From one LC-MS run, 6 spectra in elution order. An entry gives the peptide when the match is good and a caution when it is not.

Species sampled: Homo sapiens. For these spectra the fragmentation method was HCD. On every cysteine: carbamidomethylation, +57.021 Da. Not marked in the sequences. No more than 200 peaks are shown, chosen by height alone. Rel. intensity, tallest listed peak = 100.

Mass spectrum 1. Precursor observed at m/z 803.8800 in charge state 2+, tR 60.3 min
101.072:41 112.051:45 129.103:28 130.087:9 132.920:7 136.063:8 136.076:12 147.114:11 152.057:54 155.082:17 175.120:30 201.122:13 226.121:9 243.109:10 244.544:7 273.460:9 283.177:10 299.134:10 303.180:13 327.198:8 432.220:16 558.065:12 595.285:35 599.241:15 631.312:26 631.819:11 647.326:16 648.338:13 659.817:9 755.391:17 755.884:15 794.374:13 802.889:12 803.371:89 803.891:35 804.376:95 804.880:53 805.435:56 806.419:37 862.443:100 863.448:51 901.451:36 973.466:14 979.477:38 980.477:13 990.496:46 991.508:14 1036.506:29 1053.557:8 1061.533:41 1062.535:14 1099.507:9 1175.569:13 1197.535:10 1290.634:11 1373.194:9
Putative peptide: TSQN[+0.9840]NAQGPLYEQR 65% / TSQNNAQGPLYEQR as its M+1 isotope 20% / TSQ[+0.9840]NNAQGPLYEQR 5%
Fragment ions, taking the likeliest candidate:
101.07: Q immonium
136.08: Y immonium
175.12: y1
299.13: b3-H2O
303.18: y2
432.22: y3
595.29: y4
599.24: b6-H2O
631.31: int(PLYEQ)
862.44: y7
863.45: y7 M+1
973.47: y8-NH3
990.50: y8
991.51: y8 M+1
1061.53: y9
1062.54: y9 M+1
1175.57: y10
1290.63: y11

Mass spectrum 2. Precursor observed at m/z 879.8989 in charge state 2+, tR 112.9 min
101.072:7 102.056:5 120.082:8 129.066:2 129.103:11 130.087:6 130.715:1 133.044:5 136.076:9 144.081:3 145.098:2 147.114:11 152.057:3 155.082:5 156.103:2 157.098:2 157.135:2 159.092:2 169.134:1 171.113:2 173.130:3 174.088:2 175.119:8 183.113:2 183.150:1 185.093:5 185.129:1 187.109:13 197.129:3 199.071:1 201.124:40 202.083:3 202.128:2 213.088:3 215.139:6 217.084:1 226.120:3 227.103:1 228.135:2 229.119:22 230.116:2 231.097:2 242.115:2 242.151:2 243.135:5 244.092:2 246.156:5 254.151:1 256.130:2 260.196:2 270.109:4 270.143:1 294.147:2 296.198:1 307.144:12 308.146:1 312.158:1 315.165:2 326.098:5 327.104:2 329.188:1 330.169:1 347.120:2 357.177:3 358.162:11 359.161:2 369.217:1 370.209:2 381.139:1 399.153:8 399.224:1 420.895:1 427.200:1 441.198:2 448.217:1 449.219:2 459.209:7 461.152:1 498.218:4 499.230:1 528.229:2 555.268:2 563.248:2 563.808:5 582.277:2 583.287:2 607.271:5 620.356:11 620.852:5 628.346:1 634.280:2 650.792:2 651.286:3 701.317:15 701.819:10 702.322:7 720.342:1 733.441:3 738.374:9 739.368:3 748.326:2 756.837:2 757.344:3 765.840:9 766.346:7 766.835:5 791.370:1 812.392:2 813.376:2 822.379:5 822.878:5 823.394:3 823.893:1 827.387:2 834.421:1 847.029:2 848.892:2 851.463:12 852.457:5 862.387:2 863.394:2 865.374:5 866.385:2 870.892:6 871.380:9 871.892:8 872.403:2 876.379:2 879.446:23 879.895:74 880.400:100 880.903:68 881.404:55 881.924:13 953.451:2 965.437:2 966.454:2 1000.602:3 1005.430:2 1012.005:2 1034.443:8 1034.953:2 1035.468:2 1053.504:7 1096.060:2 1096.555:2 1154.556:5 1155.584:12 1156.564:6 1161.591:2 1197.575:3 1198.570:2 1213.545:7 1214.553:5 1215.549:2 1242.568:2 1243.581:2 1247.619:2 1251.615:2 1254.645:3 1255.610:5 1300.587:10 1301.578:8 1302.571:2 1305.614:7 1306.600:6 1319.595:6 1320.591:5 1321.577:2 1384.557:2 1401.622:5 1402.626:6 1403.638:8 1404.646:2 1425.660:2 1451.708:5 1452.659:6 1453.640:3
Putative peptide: DLETSCSDIRQFCK 99%
Fragment ions:
101.07: Q immonium
102.06: E immonium
120.08: F immonium
129.10: y1-H2O
130.09: y1-NH3
133.04: C(cam) immonium
147.11: y1
201.12: a2
202.13: a2 M+1
213.09: int(ET-H2O)
215.14: int(LE-CO)
229.12: b2
231.10: int(ET)
243.14: int(LE)
307.14: y2
308.15: y2 M+1
330.17: a3
358.16: b3
441.20: b4-H2O
459.21: b4
528.23: b5-H2O
582.28: y4
607.27: y9++
650.79: y10++
701.32: y11++
701.82: y11++ M+1
702.32: y11++ M+2
738.37: y5
756.84: y12-H2O++
757.34: y12-H2O++ M+1
765.84: y12++
766.35: y12++ M+1
813.38: y13-H2O++
822.38: y13++
822.88: y13++ M+1
834.42: y6-NH3
851.46: y6
870.89: parent-H2O++
871.38: parent-NH3++
879.90: parent++
880.40: parent++ M+1
880.90: parent++ M+2
881.40: parent++ M+3
1053.50: y8
1213.55: y9
1214.55: y9 M+1
1215.55: y9 M+2
1300.59: y10
1401.62: y11
1402.63: y11 M+1
1403.64: y11 M+2
1404.65: y11 M+3
1452.66: b12

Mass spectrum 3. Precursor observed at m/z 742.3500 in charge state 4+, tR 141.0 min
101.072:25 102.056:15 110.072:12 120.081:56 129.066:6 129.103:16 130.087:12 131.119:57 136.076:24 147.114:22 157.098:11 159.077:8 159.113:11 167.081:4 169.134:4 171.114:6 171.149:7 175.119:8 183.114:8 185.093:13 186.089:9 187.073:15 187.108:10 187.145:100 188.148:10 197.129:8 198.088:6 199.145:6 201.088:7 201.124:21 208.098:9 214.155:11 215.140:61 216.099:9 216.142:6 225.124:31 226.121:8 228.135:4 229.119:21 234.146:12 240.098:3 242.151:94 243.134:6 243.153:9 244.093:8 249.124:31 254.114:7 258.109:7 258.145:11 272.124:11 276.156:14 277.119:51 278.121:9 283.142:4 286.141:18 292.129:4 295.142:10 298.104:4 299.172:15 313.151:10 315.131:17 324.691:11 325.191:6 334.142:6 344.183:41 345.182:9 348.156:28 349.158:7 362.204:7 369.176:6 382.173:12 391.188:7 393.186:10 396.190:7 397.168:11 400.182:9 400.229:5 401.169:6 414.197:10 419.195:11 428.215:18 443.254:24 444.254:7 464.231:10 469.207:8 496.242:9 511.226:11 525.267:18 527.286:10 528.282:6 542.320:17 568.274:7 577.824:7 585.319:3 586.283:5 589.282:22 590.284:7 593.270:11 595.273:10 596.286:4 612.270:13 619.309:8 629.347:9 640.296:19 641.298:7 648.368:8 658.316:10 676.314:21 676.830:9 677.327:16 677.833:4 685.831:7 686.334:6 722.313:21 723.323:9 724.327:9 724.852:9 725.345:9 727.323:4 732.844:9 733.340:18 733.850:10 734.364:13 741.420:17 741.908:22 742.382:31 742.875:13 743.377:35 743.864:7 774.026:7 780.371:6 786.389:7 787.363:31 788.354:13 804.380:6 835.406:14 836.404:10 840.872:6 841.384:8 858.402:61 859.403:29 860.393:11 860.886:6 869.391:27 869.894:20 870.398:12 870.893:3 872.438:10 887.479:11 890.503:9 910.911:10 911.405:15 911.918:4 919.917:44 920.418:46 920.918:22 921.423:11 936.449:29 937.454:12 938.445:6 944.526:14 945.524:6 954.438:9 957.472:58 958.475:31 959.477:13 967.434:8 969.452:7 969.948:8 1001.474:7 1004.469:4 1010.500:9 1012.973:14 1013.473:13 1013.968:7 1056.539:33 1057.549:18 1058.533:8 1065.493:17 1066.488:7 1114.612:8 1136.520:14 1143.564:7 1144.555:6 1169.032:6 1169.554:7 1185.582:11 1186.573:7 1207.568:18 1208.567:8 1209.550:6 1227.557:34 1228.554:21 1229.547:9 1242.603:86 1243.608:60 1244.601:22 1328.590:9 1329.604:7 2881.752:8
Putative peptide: TLEVVSPSQ[+0.9840]SVTGSAGHTPYYQSPTDEK 60% / TLEVVSPSQSVTGSAGHTPYYQSPTDEK as its M+1 isotope 40%
Fragment ions, taking the likeliest candidate:
101.07: Q immonium
102.06: E immonium
110.07: H immonium
129.10: y1-H2O
130.09: y1-NH3
136.08: Y immonium
147.11: y1
187.15: a2
188.15: a2 M+1
197.13: b2-H2O
198.09: int(GSA-H2O)
215.14: b2
216.10: int(GSA)
216.14: b2 M+1
254.11: int(SPS-H2O)
258.15: y2-H2O
272.12: int(SPS)
276.16: y2
286.14: y5-H2O++
295.14: y5++
313.15: int(QSP)
344.18: b3
391.19: y3
401.17: int(SPSQ[+0.9840])
414.20: int(QSPT)
443.25: b4
444.25: b4 M+1
542.32: b5
589.28: y5
590.28: y5 M+1
629.35: b6
658.32: y6-H2O
676.31: y6
724.33: y12-H2O++
733.34: y12++
787.36: y7-NH3
788.35: y14-H2O++
804.38: y7
840.87: y15++
860.39: y16-H2O++
869.39: y16++
869.89: y16++ M+1
870.40: y16++ M+2
870.89: y16++ M+3
910.91: y17-H2O++
911.41: y17-NH3++
919.92: y17++
920.42: y17++ M+1
920.92: y17++ M+2
921.42: y17++ M+3
967.43: y8
969.45: y18++
969.95: y18++ M+1
1004.47: y19-NH3++
1012.97: y19++
1013.47: y19++ M+1
1013.97: y19++ M+2
1209.55: y10-H2O
1227.56: y10
1228.55: y10 M+1
1229.55: y10 M+2
1328.59: y11
1329.60: y11 M+1

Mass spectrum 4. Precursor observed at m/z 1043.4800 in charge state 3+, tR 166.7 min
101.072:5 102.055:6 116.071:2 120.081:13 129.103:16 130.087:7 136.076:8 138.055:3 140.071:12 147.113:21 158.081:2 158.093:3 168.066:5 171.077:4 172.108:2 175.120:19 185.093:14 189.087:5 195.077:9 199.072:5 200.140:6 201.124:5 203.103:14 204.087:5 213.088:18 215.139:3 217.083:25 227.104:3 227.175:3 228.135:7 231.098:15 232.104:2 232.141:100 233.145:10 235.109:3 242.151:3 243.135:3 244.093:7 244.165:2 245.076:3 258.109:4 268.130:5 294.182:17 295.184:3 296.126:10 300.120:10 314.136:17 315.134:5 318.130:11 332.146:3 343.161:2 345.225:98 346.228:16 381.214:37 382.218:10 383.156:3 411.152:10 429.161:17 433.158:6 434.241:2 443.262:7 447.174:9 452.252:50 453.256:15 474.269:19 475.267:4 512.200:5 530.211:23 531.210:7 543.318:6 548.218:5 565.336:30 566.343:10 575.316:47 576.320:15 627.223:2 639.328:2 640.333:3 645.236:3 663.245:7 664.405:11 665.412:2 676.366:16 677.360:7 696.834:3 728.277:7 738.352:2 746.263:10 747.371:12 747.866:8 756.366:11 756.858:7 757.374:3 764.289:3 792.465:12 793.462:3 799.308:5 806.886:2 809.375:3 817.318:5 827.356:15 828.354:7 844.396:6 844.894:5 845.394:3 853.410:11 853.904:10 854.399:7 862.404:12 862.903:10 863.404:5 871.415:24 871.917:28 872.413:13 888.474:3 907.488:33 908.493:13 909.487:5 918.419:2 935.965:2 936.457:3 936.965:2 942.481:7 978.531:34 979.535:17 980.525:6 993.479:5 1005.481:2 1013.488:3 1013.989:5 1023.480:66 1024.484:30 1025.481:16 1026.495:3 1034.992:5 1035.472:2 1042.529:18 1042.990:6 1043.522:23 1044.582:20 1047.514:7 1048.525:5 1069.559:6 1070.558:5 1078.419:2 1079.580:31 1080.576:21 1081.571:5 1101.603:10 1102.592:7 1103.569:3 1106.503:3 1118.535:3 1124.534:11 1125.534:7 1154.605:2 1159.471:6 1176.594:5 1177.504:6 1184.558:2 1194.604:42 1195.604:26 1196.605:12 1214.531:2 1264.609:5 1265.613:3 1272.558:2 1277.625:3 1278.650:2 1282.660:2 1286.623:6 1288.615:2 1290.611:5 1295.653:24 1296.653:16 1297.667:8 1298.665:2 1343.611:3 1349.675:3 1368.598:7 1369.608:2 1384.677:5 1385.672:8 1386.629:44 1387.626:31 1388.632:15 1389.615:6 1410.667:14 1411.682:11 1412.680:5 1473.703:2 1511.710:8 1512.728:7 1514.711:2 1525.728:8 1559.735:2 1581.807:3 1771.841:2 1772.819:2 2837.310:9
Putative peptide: [+43.0058]-TFQAFIDFMSRETTDTDTADQVIASFK 90%
Fragment ions:
101.07: Q immonium
102.06: E immonium
120.08: F immonium
129.10: y1-H2O
130.09: y1-NH3
147.11: y1
294.18: y2
295.18: y2 M+1
300.12: int(TTD-H2O)
314.14: int(ETT-H2O)
318.13: int(TTD)
332.15: int(ETT)
343.16: int(DQV)
381.21: y3
382.22: y3 M+1
433.16: int(TDTD)
434.24: y4-H2O
447.17: int(ETTD)
452.25: y4
453.26: y4 M+1
565.34: y5
566.34: y5 M+1
639.33: y12-H2O++
664.41: y6
665.41: y6 M+1
696.83: y13-H2O++
756.37: y14++
792.47: y7
793.46: y7 M+1
806.89: y15++
809.38: b13++
862.40: y16-H2O++
862.90: y16-H2O++ M+1
863.40: y16-H2O++ M+2
871.42: y16++
871.92: y16++ M+1
872.41: y16++ M+2
907.49: y8
908.49: y8 M+1
978.53: y9
979.54: y9 M+1
1079.58: y10
1080.58: y10 M+1
1081.57: y10 M+2
1176.59: y11-H2O
1194.60: y11
1195.60: y11 M+1
1196.61: y11 M+2
1214.53: b10-NH3
1295.65: y12
1296.65: y12 M+1
1297.67: y12 M+2
1298.67: y12 M+3
1410.67: y13
1411.68: y13 M+1
1412.68: y13 M+2

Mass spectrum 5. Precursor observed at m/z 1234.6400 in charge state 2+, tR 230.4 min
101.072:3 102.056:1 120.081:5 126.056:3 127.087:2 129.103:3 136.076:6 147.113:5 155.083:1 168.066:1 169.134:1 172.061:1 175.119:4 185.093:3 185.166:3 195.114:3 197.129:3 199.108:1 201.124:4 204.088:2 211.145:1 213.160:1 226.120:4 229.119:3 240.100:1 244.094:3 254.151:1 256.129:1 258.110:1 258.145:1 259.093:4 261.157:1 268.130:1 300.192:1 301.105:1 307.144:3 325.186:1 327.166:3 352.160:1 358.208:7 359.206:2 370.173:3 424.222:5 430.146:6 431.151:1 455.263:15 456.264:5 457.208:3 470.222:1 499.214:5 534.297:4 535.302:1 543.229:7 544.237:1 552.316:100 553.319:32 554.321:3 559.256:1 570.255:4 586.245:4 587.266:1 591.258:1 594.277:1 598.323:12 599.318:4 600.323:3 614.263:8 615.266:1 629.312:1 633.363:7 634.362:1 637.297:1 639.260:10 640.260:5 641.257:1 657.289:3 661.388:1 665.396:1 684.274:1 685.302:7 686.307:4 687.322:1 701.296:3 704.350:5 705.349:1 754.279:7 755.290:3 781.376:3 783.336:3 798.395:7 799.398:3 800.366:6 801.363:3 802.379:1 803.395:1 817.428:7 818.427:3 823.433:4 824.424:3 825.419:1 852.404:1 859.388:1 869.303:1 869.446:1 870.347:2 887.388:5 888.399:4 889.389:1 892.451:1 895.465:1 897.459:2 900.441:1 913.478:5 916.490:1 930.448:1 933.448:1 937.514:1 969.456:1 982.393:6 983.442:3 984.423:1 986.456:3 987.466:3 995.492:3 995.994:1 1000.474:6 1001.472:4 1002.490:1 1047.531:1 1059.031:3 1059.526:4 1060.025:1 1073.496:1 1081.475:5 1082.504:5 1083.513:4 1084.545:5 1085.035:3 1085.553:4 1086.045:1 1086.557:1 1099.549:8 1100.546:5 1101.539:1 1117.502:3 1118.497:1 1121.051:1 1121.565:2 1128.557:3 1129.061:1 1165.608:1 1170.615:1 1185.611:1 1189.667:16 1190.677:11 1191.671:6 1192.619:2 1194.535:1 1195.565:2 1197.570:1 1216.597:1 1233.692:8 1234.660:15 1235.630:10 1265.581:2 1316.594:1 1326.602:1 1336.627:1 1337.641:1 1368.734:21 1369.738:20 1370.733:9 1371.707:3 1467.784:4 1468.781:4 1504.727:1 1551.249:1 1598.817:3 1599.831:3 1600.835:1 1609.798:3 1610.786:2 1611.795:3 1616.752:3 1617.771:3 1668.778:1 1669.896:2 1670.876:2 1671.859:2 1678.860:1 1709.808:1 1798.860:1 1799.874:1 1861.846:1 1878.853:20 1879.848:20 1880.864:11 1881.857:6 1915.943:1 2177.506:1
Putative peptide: VISPTGNEAMVPSVCFLIPPPNK as its M+1 isotope 90%
Fragment ions:
102.06: E immonium
120.08: F immonium
129.10: y1-H2O
147.11: y1
169.13: int(VP-CO)
185.09: int(SP)
185.17: a2
195.11: int(PP)
197.13: int(VP)
199.11: int(PT)
201.12: int(IS)
211.15: int(IP)
213.16: b2
244.09: int(NE)
256.13: int(PTG)
261.16: y2
300.19: b3
358.21: y3
370.17: int(PTGN)
455.26: y4
456.26: y4 M+1
499.21: int(PTGNE)
552.32: y5
553.32: y5 M+1
554.32: y5 M+2
570.26: int(PTGNEA)
591.26: int(PSVCF)
665.40: y6
781.38: b8-NH3
798.40: b8
799.40: b8 M+1
852.40: b9-NH3
869.45: b9
983.44: b10-NH3
1000.47: b10
1001.47: b10 M+1
1082.50: b11-NH3
1083.51: b11-NH3 M+1
1084.55: y20++
1099.55: b11
1100.55: b11 M+1
1368.73: y12
1369.74: y12 M+1
1370.73: y12 M+2
1467.78: y13
1468.78: y13 M+1
1598.82: y14
1599.83: y14 M+1
1600.84: y14 M+2
1669.90: y15
1915.94: b18

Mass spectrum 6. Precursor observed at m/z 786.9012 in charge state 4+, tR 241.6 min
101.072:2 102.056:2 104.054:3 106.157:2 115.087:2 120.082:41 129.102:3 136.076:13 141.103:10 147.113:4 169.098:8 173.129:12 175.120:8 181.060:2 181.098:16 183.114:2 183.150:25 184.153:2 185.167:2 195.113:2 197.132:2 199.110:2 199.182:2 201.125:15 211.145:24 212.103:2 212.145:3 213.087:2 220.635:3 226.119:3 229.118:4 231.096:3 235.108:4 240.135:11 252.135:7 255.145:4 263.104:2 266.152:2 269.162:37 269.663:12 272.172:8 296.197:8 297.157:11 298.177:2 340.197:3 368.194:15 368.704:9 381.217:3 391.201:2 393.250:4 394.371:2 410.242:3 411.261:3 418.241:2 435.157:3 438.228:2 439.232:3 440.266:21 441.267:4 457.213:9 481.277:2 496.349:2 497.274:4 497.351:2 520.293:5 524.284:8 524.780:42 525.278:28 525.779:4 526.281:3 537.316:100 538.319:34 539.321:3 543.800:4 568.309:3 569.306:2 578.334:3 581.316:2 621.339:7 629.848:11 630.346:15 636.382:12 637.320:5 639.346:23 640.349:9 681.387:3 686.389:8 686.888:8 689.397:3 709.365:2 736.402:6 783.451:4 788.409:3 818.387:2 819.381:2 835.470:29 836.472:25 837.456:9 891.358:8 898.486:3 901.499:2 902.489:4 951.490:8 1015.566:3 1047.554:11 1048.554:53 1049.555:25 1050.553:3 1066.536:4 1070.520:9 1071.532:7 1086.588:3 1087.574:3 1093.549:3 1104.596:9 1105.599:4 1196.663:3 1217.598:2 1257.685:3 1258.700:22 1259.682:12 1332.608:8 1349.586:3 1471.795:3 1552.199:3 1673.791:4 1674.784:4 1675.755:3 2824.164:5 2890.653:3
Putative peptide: PAAGLSAAPVPTAPAAGAPLMDFGN[+0.9840]DFVPPAPR 99%
Fragment ions:
104.05: M immonium
120.08: F immonium
141.10: a2
169.10: b2
173.13: int(LS-CO)
175.12: y1
181.10: int(PT-H2O)
183.11: int(LS-H2O)
183.15: int(PL-CO)
184.15: int(PL-CO) M+1
195.11: int(PP)
199.11: int(PT)
201.13: int(LS)
211.15: int(PL)
220.64: y4++
226.12: int(GAP)
235.11: int(DF-CO)
240.14: b3
255.15: y2-NH3
263.10: int(DF)
266.15: int(PPA)
269.16: y5++
269.66: y5++ M+1
272.17: y2
297.16: b4
298.18: int(VPT)
368.19: int(PAAGA)
410.24: b5
440.27: y4
441.27: y4 M+1
457.21: int(PLMD)
497.27: b6
520.29: y5-NH3
537.32: y5
538.32: y5 M+1
539.32: y5 M+2
568.31: b7
621.34: b8-H2O
636.38: y6
639.35: b8
640.35: b8 M+1
736.40: b9
783.45: y7
835.47: b10
836.47: b10 M+1
898.49: y8
1015.57: b12-H2O
1070.52: y10
1071.53: y10 M+1
1086.59: b13-H2O
1104.60: b13
1105.60: b13 M+1
1217.60: y11
1471.80: b18
1673.79: y15
1674.78: y15 M+1